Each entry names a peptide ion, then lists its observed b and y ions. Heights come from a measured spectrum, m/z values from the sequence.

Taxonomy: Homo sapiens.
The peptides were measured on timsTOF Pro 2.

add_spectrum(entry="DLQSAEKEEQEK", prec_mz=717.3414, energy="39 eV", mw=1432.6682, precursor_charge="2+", masses=[357.177,404.214,444.209,533.257,644.289,662.299,790.394,901.426,990.474,1077.506,1158.527,1205.564], heights=[81,16,89,79,88,39,16,100,91,19,35,54], ann=["b3","y3","b4","y4","b6","y5","y6","b8","y8","y9","b10","y10"])

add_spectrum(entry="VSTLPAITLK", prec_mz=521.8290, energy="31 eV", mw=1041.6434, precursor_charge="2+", masses=[361.245,474.329,545.366,642.419,755.503,856.550,943.582], heights=[60,100,66,72,38,68,37], ann=["y3","y4","y5","y6","y7","y8","y9"])

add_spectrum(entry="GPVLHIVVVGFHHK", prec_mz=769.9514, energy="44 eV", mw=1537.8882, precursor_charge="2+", masses=[254.150,284.172,367.234,421.231,504.293,568.299,617.377,625.320,716.445,724.389,815.514,823.457,914.582,922.526,971.604,1035.610,1118.672,1172.669,1255.731,1285.753], heights=[72,45,73,61,62,34,66,62,13,17,58,100,82,44,18,76,13,30,54,70], ann=["b3","y2","b4","y3","b5","y4","b6","y5","b7","y6","b8","y7","b9","y8","b10","y9","b11","y10","b12","y11"])

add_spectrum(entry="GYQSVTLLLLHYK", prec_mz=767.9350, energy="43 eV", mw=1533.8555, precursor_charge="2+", masses=[310.176,349.151,436.183,447.235,560.319,673.403,749.383,786.487,899.571,1000.619,1099.687,1186.719,1314.778], heights=[98,32,71,84,39,37,48,34,44,35,47,100,32], ann=["y2","b3","b4","y3","y4","y5","b7","y6","y7","y8","y9","y10","y11"])

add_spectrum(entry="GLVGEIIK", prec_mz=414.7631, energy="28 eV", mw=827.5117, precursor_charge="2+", masses=[260.197,373.281,456.245,502.324,559.345,658.413], heights=[62,68,21,40,100,59], ann=["y2","y3","b5","y4","y5","y6"])

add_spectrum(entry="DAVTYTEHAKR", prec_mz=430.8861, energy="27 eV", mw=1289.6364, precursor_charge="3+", masses=[256.159,374.251,452.735,503.259,511.310,552.793,640.353,741.400,904.464], heights=[52,100,61,87,51,67,42,69,49], ann=["y4²⁺","y3","y7²⁺","y8²⁺","y4","y9²⁺","y5","y6","y7"])

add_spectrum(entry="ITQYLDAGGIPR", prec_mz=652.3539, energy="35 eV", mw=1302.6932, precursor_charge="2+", masses=[272.172,442.277,499.299,506.261,570.336,685.363,798.447,919.452,961.510,1089.569,1129.589], heights=[26,47,79,25,75,65,27,100,14,53,31], ann=["y2","y4","y5","b4","y6","y7","y8","b9","y9","y10","b11"])

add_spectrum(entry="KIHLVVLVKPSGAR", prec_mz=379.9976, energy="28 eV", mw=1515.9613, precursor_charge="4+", masses=[244.135,308.182,379.245,390.210,414.259,463.793,487.262,492.329,591.398,615.357,690.466,714.426,803.550,827.510], heights=[41,55,52,74,44,7,100,27,14,38,36,68,19,30], ann=["y5²⁺","y6²⁺","b3","y4","y8²⁺","y9²⁺","y5","b4","b5","y6","b6","y7","b7","y8"])

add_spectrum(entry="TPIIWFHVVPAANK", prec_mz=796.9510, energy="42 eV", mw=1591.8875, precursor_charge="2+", masses=[261.156,312.192,403.230,425.276,500.283,599.351,611.355,698.420,758.424,835.478,895.482,982.547,994.551,1093.619,1168.626,1281.710,1332.746], heights=[76,71,100,75,75,35,68,31,47,61,29,31,28,88,81,100,56], ann=["y2","b3","y4","b4","y5","y6","b5","y7","b6","y8","b7","y9","b8","b9","y10","y11","b12"])

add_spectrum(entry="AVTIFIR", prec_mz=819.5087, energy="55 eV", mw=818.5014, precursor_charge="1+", masses=[272.160,288.203,385.245,435.271,532.313,548.355,649.403], heights=[63,100,41,87,67,63,37], ann=["b3","y2","b4","y3","b5","y4","y5"])

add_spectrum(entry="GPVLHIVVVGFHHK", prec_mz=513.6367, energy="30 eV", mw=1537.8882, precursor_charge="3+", masses=[254.150,284.172,313.164,358.726,362.698,367.234,421.231,504.293,568.299,586.838,617.377,625.320,643.380,692.914,696.899,716.445,724.389,741.441,815.514,823.457,922.526,971.604,1035.610,1118.672,1172.669], heights=[64,98,10,42,39,43,79,100,39,36,37,71,47,19,54,44,72,37,68,39,45,28,17,8,8], ann=["b3","y2","y5²⁺","b7²⁺","y6²⁺","b4","y3","b5","y4","y10²⁺","b6","y5","y11²⁺","y12²⁺","b13²⁺","b7","y6","y13²⁺","b8","y7","y8","b10","y9","b11","y10"])

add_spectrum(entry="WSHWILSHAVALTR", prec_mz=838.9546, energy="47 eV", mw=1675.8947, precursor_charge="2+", masses=[389.251,411.178,460.288,559.356,597.257,630.393,710.341,767.452,823.425,854.484,910.457,967.568,1080.652,1217.621,1266.732], heights=[34,59,47,37,100,34,65,40,26,72,33,56,43,17,16], ann=["y3","b3","y4","y5","b4","y6","b5","y7","b6","y8","b7","y9","y10","b10","y11"])

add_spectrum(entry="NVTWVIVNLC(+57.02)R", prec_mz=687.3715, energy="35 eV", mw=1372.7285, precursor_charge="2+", masses=[335.150,501.246,562.277,600.314,661.345,713.398,774.429,873.497,1059.577,1160.625], heights=[38,80,31,82,60,60,37,32,100,68], ann=["y2","b4","y4","b5","y5","b6","y6","y7","y8","y9"])

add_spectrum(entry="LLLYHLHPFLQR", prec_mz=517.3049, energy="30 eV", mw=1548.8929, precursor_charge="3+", masses=[303.178,330.695,340.259,503.323,524.296,563.330,605.828,640.382,660.383,662.370,718.912,797.442,890.525,910.526,1047.585], heights=[9,39,15,16,22,8,34,9,100,45,30,20,26,14,17], ann=["y2","y5²⁺","b3","b4","y8²⁺","y4","y9²⁺","b5","y5","y10²⁺","y11²⁺","y6","b7","y7","y8"])